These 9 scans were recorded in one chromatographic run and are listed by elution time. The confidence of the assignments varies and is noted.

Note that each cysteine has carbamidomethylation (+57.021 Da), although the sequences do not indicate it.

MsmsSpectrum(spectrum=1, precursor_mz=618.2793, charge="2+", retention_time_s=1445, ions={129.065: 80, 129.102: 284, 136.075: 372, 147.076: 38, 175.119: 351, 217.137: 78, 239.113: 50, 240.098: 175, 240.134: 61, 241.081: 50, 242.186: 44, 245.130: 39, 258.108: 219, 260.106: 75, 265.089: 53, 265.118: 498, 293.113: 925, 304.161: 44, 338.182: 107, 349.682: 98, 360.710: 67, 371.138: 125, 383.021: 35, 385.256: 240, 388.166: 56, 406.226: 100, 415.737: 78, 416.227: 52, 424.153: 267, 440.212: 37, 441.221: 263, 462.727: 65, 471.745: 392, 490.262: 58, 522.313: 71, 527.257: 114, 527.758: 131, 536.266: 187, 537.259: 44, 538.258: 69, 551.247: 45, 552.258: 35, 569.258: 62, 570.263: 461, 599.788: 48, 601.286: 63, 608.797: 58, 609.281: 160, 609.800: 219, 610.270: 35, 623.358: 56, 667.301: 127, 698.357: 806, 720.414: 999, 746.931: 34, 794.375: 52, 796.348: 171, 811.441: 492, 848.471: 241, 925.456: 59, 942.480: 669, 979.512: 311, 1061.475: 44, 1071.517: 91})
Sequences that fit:
1. (-17.03)-QAEKEEAEYR (90%)
PTMs: cyclisation to pyroglutamate on the N-terminus
Monoisotopic mass: 1234.5466 Da
Error: -2.1 ppm
Bond coverage: 6 of 9
Fragment annotation: 175.119 y1 +R | 338.182 y2 +Y | 538.258 y4 +AE | 667.301 y5 +E | 796.348 y6 +E | 462.727 y7^2+ +K | 440.212 b4 | 569.258 b5 +E | 551.247 b5-18 | 609.281 p-18^2+ | 136.075 imm. Y

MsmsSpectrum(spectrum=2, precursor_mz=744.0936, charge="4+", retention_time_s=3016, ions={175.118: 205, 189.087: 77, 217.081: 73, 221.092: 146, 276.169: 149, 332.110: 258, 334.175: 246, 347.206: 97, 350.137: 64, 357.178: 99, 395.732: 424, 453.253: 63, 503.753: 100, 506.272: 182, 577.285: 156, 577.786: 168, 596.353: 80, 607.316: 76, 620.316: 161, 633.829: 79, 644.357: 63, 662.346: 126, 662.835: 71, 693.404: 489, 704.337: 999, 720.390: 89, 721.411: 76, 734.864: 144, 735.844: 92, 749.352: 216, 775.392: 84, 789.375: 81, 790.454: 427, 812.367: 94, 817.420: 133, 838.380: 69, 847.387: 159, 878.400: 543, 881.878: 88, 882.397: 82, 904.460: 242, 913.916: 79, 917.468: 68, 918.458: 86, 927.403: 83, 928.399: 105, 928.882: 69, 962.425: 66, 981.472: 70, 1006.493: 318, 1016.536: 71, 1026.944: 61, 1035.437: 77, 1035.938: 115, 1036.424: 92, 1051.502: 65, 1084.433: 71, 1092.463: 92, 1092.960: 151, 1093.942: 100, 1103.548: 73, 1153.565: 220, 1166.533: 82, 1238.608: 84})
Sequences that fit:
1. LENIHLAGQMMHCSACSENPPAGIAHK (90%)
PTMs: only the fixed ones
Monoisotopic mass: 2972.3514 Da
Error: -2.0 ppm
Bond coverage: 9 of 26
Fragment annotation: 596.353 y6 | 693.404 y7 +P | 347.206 y7^2+ | 790.454 y8 +P | 395.732 y8^2+ | 357.178 b3 +LEN | 607.316 b5 +IH | 1238.608 b11 | 847.387 b15^2+ | 927.403 b16^2+ +C | 1035.437 b18^2+ +SE | 1092.463 b19^2+ +N | 1103.548 y11-17 | 838.380 b15-18^2+ | 1035.938 b18^2+ isotope | 1092.960 b19^2+ isotope
Probably co-isolated: YGLFKEENPYAR (2+, m/z 743.87): 175.118 y1 | 221.092 b2 | 334.175 b3 | 506.272 y4 | 620.316 y5 | 878.400 y7 | 981.472 b8 | 1006.493 y8 | 1153.565 y9

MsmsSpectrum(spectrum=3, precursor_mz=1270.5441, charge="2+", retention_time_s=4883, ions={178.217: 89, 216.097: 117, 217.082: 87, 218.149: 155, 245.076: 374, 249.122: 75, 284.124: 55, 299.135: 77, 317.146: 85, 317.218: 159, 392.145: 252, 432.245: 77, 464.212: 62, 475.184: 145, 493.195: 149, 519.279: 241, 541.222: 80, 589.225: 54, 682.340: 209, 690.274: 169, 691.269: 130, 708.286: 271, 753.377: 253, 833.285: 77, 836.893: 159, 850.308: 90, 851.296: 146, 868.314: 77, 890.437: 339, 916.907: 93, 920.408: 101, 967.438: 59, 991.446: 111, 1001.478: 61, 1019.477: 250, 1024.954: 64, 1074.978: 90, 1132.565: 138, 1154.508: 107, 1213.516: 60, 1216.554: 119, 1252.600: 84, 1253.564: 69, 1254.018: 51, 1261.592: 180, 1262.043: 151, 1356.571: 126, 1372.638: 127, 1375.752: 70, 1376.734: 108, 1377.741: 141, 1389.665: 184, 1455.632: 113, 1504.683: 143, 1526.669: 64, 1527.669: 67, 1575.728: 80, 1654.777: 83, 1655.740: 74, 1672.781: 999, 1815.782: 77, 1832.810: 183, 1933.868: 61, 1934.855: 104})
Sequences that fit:
1. DEFTNTCPADQEIEHAYSDVAK (99%)
PTMs: only the fixed ones
Monoisotopic mass: 2539.0809 Da
Error: -2.9 ppm
Bond coverage: 18 of 21
Fragment annotation: 218.149 y2 +AK | 317.218 y3 +V | 432.245 y4 +D | 519.279 y5 +S | 682.340 y6 +Y | 753.377 y7 +A | 890.437 y8 +H | 1019.477 y9 +E | 1132.565 y10 +I | 1389.665 y12 +QE | 1504.683 y13 +D | 1575.728 y14 +A | 1672.781 y15 +P | 836.893 y15^2+ | 1832.810 y16 +C | 916.907 y16^2+ | 1933.868 y17 +T | 967.438 y17^2+ | 1074.978 y19^2+ +TN | 245.076 b2 +DE | 392.145 b3 +F | 493.195 b4 +T | 708.286 b6 +NT | 868.314 b7 +C | 1372.638 y12-17 | 1654.777 y15-18 | 1655.740 y15-17 | 1815.782 y16-17 | 475.184 b4-18 | 589.225 b5-18 | 690.274 b6-18 | 850.308 b7-18 | 217.082 a2 | 1262.043 p-17^2+ | 216.097 int. TN | 249.122 int. FT | 284.124 int. PAD | 299.135 int. TNT-18 | 317.146 int. TNT | 464.212 int. FTNT | 541.222 int. PADQE | 1934.855 y17 isotope

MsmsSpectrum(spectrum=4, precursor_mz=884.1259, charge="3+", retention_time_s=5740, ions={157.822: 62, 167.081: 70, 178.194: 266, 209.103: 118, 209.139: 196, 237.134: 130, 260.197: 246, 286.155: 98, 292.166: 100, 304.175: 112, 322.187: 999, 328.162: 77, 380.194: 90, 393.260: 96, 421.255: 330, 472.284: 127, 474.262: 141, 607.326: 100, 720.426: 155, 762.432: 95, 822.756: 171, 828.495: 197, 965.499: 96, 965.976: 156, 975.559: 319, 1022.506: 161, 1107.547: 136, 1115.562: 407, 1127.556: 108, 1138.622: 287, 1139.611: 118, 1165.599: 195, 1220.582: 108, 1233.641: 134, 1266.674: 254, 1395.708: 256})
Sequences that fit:
1. LAHVWLDEYKEQYFSLRPDLK (99%)
PTMs: none
Monoisotopic mass: 2649.3591 Da
Error: -1.2 ppm
Bond coverage: 13 of 20
Fragment annotation: 260.197 y2 +LK | 472.284 y4 +PD | 828.495 y7 +SLR | 975.559 y8 +F | 1138.622 y9 +Y | 1266.674 y10 +Q | 1395.708 y11 +E | 965.976 y15^2+ | 1022.506 y16^2+ +L | 1115.562 y17^2+ +W | 1233.641 y19^2+ +HV | 822.756 y19^3+ | 322.187 b3 +LAH | 421.255 b4 +V | 607.326 b5 +W | 304.175 b5^2+ | 720.426 b6 +L | 1127.556 b9 +DEY | 393.260 a4 | 209.103 int. AH | 209.139 int. HV-28 | 237.134 int. HV | 286.155 int. VW | 292.166 int. YK

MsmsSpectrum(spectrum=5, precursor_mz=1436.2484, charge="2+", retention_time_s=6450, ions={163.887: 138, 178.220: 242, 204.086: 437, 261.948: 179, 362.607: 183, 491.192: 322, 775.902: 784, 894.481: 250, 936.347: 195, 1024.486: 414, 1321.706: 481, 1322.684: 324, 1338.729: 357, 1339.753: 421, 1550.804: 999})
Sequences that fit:
1. ALLPLEQELQADPDSGRPLQGSLGPGGR (60%)
2. anything else (40%)
Fragment annotation: 1338.729 y14 | 1550.804 y16 +PD | 775.902 y16^2+ | 894.481 b8 | 1321.706 b12

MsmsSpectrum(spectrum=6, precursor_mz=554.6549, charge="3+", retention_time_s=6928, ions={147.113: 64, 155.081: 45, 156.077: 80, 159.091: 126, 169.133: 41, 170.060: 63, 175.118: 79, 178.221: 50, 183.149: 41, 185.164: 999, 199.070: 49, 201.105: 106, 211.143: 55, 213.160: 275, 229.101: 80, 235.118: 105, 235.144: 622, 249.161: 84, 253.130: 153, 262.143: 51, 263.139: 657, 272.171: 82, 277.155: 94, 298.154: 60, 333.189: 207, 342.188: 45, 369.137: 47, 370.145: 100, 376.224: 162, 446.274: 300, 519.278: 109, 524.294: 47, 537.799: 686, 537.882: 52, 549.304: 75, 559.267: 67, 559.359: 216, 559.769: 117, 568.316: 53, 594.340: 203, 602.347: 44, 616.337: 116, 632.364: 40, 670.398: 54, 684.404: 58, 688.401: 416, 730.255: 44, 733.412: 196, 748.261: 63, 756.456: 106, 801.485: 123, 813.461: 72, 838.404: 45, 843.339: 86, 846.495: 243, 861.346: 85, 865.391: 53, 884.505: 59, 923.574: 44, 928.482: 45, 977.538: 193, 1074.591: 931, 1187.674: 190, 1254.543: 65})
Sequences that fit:
1. VIYVLPMLTIKEDK (99%)
PTMs: none
Monoisotopic mass: 1660.9474 Da
Error: -2.7 ppm
Bond coverage: 11 of 13
Fragment annotation: 147.113 y1 +K | 262.143 y2 +D | 519.278 y4 +KE | 632.364 y5 +I | 733.412 y6 +T | 846.495 y7 +L | 977.538 y8 +M | 1074.591 y9 +P | 537.799 y9^2+ | 1187.674 y10 +L | 594.340 y10^2+ | 213.160 b2 +VI | 376.224 b3 +Y | 185.164 a2 | 183.149 int. LP-28 | 201.105 int. PM-28 | 211.143 int. LP | 229.101 int. PM | 235.144 int. YV-28 | 249.161 int. IY-28 | 263.139 int. YV | 277.155 int. IY | 342.188 int. LPM

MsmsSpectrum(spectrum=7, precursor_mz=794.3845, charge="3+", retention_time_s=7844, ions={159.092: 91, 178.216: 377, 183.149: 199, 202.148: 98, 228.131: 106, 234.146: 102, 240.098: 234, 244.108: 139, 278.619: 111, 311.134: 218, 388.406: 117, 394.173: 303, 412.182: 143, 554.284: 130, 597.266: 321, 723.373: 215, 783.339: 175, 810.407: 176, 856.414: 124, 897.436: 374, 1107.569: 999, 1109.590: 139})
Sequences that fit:
1. (-17.03)-QQATQGWINTYPLSSGMSTISK (90%)
PTMs: cyclisation to pyroglutamate on the N-terminus
Monoisotopic mass: 2380.1369 Da
Error: -2.2 ppm
Bond coverage: 10 of 21
Fragment annotation: 234.146 y2 +SK | 723.373 y7 | 810.407 y8 +S | 897.436 y9 +S | 1107.569 y11 +PL | 554.284 y11^2+ | 240.098 b2 +(-17.03)-QQ | 311.134 b3 +A | 412.182 b4 +T | 597.266 b6 +QG | 783.339 b7 +W | 394.173 b4-18 | 244.108 int. GW | 159.092 imm. W

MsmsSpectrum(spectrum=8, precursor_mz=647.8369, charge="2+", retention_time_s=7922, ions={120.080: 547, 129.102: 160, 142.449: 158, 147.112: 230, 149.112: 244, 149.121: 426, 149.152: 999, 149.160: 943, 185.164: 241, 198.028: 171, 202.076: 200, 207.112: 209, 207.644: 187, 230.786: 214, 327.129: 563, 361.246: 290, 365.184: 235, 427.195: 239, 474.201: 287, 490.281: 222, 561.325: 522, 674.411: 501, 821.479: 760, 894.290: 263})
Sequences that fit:
1. (-17.03)-QQSFFLAETLK (99%)
PTMs: cyclisation to pyroglutamate on the N-terminus
Monoisotopic mass: 1293.6605 Da
Error: -1.0 ppm
Bond coverage: 7 of 10
Fragment annotation: 147.112 y1 +K | 361.246 y3 +TL | 490.281 y4 +E | 561.325 y5 +A | 674.411 y6 +L | 821.479 y7 +F | 327.129 b3 +(-17.03)-QQS | 474.201 b4 +F | 129.102 y1-18 | 120.080 imm. F

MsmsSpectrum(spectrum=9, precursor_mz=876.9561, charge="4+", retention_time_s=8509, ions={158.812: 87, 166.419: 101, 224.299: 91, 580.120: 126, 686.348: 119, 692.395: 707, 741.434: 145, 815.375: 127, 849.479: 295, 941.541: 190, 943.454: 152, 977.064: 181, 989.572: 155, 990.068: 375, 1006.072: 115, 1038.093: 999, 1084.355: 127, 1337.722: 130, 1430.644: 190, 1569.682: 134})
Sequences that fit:
1. KQSDNLEQQETEPPSALQSPLGCLLSLLRPR (60%)
2. anything else (40%)
Fragment annotation: 741.434 y13^2+ | 989.572 y18^2+ | 1038.093 y19^2+ +P | 692.395 y19^3+ | 686.348 b6 | 815.375 b7 +E | 943.454 b8 +Q | 1430.644 b12

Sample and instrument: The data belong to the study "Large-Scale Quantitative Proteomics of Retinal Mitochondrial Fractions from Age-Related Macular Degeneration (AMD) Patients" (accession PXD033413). Species: Homo sapiens. Sample details: material: retinal pigment epithelium, organelle-enriched fraction; clinical group: no AMD (Minnesota Grading System stage 1). The digestion used trypsin. Measured on Orbitrap Fusion Lumos.